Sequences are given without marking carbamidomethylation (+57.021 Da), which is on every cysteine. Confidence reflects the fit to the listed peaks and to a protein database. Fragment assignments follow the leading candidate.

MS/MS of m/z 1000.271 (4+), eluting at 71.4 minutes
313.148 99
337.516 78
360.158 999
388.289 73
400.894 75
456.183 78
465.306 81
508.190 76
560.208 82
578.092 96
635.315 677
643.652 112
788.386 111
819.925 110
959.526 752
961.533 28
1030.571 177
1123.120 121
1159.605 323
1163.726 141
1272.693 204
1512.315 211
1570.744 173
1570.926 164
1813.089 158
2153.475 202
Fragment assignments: 635.315 y5, 959.526 y8 +PVK, 1030.571 y9 +A, 1159.605 y10 +E, 1272.693 y11 +L, 360.158 b3 +MID, 313.148 int PQS
Peptide matches:
1. MIDLPQSIEQTKLECNLTNDGVLLLEAPVKPNNYK - weak

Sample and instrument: The sample under study is from Schistosoma mansoni. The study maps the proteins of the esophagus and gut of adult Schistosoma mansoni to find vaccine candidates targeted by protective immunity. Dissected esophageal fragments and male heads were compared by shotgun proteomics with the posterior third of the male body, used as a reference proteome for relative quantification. Protein digestion was performed with trypsin.